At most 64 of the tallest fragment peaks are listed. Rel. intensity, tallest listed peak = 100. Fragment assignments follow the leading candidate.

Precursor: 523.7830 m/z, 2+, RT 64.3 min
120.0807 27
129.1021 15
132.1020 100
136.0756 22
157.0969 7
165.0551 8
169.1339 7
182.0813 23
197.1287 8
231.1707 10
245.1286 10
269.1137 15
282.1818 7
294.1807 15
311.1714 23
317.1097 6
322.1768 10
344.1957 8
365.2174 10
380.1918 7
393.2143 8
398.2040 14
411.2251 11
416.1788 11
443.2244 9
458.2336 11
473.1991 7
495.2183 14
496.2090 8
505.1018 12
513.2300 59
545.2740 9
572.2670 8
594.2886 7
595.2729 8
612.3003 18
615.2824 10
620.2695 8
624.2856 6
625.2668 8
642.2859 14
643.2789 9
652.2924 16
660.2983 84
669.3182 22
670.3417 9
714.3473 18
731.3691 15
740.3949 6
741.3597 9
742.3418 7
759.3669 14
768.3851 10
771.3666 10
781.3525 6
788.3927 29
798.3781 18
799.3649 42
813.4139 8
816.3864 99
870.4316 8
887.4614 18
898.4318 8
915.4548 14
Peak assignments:
ion	m/z
y1 +L	132.10
y2 +V	231.17
b2 +FP	245.13
b3 +V	344.20
b4 +N	458.23
b5 +S	545.27
b6 +D	660.30
b7 +V	759.37
b8 +G	816.39
b9 +V	915.45
b6-H2O	642.29
b6-NH3	643.28
b7-H2O	741.36
b7-NH3	742.34
b8-H2O	798.38
b8-NH3	799.36
b9-NH3	898.43
a7	731.37
a8	788.39
a9	887.46
int. VG-CO	129.10
int. VG	157.10
int. PV-CO	169.13
int. PV	197.13
int. PVN	311.17
int. NSD	317.11
int. PVNS	398.20
int. VNSD	416.18
int. PVNSD	513.23
int. PVNSDV	612.30
Imm-F	120.08
First choice: FPVNSDVGVL
Assignment confidence: confident, 98%
Lower-ranked matches: -
PTMs: none
Molecular formula: C48H75N11O15
Theoretical neutral mass: 1045.5444 Da
Precursor mass error: +6.7 ppm
Intensity explained: 67%
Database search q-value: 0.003
Organism: Homo sapiens
Order not shown by the fragments: F1-P2

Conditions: The analysed material came from Homo sapiens. Recorded for this sample: strain: C1R.B*35:01; material: B-lymphoblastoid cells; genotype: transfected with HLA-B*35:01; treatment: uninfected; extract: HLA class I peptides immunopurified with W6/32 antibody; fraction: pool 2. Digestion protocol: none (no protease). Acquisition was done on Q Exactive.